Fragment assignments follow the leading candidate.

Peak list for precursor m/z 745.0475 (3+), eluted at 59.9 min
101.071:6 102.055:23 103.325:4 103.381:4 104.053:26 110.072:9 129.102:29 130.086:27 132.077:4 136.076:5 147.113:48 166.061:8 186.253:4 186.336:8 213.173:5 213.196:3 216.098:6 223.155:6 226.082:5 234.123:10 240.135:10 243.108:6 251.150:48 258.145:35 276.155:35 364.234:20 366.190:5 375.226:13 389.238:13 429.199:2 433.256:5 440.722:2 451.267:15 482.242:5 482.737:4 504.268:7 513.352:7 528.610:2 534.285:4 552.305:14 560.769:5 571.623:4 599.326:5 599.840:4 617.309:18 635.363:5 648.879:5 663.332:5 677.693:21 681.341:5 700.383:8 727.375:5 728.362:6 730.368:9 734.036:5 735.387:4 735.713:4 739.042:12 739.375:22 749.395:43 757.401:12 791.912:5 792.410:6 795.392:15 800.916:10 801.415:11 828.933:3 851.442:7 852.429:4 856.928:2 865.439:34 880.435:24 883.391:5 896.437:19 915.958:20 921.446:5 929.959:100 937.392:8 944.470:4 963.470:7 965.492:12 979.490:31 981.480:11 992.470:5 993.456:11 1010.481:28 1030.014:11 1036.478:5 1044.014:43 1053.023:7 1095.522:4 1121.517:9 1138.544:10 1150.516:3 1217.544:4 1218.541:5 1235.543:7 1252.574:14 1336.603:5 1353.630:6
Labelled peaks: 147.11 (y1 +K), 276.16 (y2 +E), 375.23 (y3 +V), 504.27 (y4 +E), 937.39 (y8), 1036.48 (y9 +V), 1150.52 (y10 +N), 677.69 (y17+++), 648.88 (b11++), 700.38 (b12++ +C), 757.40 (b13++ +N), 800.92 (b14++ +S), 865.44 (b15++ +E), 929.96 (b16++ +E), 979.49 (b17++ +V), 1044.01 (b18++ +E), 129.10 (y1-H2O), 130.09 (y1-NH3), 258.15 (y2-H2O), 791.91 (b14-H2O++), 792.41 (b14-NH3++), 856.93 (b15-NH3++), 921.45 (b16-NH3++), 739.04 (p-H2O+++), 739.38 (p-NH3+++), 101.07 (Q immonium), 102.06 (E immonium), 801.42 (b14++ M+1)
Candidate sequences:
- SDRLRTIQLNVCNSEEVEK | 99%
PTMs: none | Chemical formula: C91H157N29O34S | Precursor mass error: +1.7 ppm | Share of listed intensity explained: 46% | Backbone bonds with an ion: 11 of 18 | Protein match: D-beta-hydroxybutyrate dehydrogenase, mitochondrial (Bdh1, Q80XN0) | Measured neutral mass: 2232.121 Da | Residues the ladder does not order: S1-D2, R3-L9
Another precursor seems to contribute: LHISPSNMTNQNTNEYLEK, 3+, precursor 745.02. Ions: 251.15 (b2), 364.23 (b3), 389.24 (y3), 451.27 (b4), 552.31 (y4), 749.40 (b7), 795.39 (y6), 880.44 (b8), 896.44 (y7), 981.48 (b9), 1010.48 (y8), 1095.52 (b10), 1138.54 (y9), 1353.63 (y11)

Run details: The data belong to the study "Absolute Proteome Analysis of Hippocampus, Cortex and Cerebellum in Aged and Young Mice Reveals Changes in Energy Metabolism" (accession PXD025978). Biological source: Mus musculus. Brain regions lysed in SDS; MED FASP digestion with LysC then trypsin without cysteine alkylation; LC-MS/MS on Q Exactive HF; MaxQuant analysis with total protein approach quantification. Conditions of this sample: strain: C57BL/10J; extract: SDS lysate, MED FASP LysC and trypsin digest. Proteins were digested with trypsin. Measured on Q Exactive HF (HCD).